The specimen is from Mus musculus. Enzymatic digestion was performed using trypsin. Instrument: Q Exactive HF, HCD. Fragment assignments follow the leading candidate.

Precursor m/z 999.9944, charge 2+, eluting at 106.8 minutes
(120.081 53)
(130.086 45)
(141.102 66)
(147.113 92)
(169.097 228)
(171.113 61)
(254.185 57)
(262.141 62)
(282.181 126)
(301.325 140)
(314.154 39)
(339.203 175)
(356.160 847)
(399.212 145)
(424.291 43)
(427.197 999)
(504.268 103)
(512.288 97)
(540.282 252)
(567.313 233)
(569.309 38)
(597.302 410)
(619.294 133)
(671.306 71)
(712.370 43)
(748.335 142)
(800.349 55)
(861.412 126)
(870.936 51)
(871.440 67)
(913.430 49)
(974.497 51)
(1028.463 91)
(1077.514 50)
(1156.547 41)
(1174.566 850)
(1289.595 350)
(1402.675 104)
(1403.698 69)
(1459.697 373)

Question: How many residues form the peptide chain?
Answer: Length: 18 residues.

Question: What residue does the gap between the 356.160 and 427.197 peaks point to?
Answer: Difference 71.037, in line with alanine (A) (residue mass 71.037).

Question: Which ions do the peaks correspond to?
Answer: 120.081 imm(F), 130.086 y1-NH3, 141.102 int PA-CO, 147.113 y1, 169.097 int PA, 171.113 int LG, 262.141 y2, 282.181 int PAL, 314.154 int PCL, 339.203 int PALG, 356.160 b3, 427.197 b4, 504.268 y4, 512.288 a5, 540.282 b5, 567.313 int PALGLD, 569.309 a6, 597.302 b6, 619.294 y5, 671.306 int PCLLED, 748.335 y6, 861.412 y7, 870.936 y16++, 871.440 y16++ isotope, 974.497 y8, 1077.514 y9, 1156.547 y10-H2O, 1174.566 y10, 1289.595 y11, 1402.675 y12, 1459.697 y13

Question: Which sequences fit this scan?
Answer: [Gln->pyro-Glu]-QFPALGLDPCLLEDELDK 99%

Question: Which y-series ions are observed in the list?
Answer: y1, y2, y4, y5, y6, y7, y8, y9, y10, y11, y12, y13 and y16.